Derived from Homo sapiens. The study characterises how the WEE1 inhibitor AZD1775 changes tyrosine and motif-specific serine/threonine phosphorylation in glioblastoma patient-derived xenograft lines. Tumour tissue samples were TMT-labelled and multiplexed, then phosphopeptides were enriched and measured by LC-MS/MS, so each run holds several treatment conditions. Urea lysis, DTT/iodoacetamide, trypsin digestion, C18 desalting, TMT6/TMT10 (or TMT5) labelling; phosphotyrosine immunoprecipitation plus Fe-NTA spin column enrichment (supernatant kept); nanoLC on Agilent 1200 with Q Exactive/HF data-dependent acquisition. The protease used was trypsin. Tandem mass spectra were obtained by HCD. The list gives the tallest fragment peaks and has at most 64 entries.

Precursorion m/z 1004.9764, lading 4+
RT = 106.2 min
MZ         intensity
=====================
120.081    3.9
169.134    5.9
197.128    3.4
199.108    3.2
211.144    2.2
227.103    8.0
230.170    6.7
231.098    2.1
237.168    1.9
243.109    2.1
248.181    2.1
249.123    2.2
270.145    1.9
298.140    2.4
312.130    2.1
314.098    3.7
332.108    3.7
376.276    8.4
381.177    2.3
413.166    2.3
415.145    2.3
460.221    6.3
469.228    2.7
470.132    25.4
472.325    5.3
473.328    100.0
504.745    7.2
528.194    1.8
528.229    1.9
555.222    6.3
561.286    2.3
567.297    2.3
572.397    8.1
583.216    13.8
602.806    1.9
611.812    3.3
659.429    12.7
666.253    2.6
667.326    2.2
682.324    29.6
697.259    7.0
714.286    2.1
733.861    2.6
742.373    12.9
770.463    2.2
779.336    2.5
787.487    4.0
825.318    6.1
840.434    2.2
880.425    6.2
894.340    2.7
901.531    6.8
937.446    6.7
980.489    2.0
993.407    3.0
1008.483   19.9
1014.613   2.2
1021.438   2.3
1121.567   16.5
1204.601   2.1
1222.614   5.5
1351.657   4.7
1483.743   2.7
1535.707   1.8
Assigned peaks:
  376.276 y1 +K(tmt)
  473.328 y2 +P
  237.168 y2 2+
  572.397 y3 +V
  659.429 y4 +S
  787.487 y5 +Q
  901.531 y6 +N
  1014.613 y7 +I
  1483.743 y10 +PEY(ph)
  742.373 y10 2+
  840.434 y12 2+ +PV
  567.297 b3 +(tmt)-YSS
  682.324 b4 +D
  880.425 b6 +PT
  937.446 b7 +G
  1008.483 b8 +A
  1121.567 b9 +L
  1222.614 b10 +T
  1351.657 b11 +E
  770.463 y5-NH3
  733.861 y10-NH3 2+
  1204.601 b10-H2O
  1535.707 b13-H3PO4
  980.489 parent-H3PO4 4+
  169.134 internal PV-CO
  197.128 internal PV
  199.108 internal PT
  211.144 internal LP
  227.103 internal PE
  231.098 internal TE
  243.109 internal NQ
  249.123 internal TF
  314.098 internal DDT-H2O
  332.108 internal DDT
  470.132 internal PEY(ph)
  583.216 internal PEY(ph)I
  666.253 internal PVPEY(ph)
  697.259 internal PEY(ph)IN
  779.336 internal PVPEY(ph)I
  825.318 internal PEY(ph)INQ
  120.081 immonium F
  230.170 whole tag
Leading candidate: (tmt)-YSSDPTGALTEDS(ph)IDDTFLPVPEY(ph)INQSVPK(tmt)
Estimated probability: 75%
Alternatives: (tmt)-YSSDPTGALTEDSIDDT(ph)FLPVPEY(ph)INQSVPK(tmt) (20%)
Source protein: Epidermal growth factor receptor (EGFR, P00533); Location: 1069-1099; Protein's organism: Homo sapiens